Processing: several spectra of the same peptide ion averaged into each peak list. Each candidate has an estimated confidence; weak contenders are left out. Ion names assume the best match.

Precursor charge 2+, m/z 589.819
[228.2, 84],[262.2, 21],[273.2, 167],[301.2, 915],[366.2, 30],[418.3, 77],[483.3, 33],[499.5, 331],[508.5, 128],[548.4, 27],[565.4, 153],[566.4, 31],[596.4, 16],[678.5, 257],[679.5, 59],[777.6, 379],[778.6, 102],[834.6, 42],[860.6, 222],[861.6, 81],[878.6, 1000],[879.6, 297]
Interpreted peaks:
262.2  y2+
418.3  y4+
565.4  y5+
678.5  y6+
777.6  y7+
878.6  y8+
508.5  y9++
301.2  b2+
548.4  y5-NH3+
860.6  y8-H2O+
499.5  y9-H2O++
483.3  b4-H2O+
596.4  b5-H2O+
273.2  a2+
566.4  y5+ M+1
679.5  y6+ M+1
778.6  y7+ M+1
879.6  y8+ M+1
Proposed peptide: YHTVLFGVSR - firm, 99%
Modifications: none; Calculated monoisotopic mass: 1177.6244 Da; Matched intensity: 95%; Backbone bonds with an ion: 7 of 9; Residues the ladder does not order: G7-V8, S9-R10

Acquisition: Biological source: Zea mays. Fragmentation | HCD. Fragment m/z values are accurate only to about 0.5.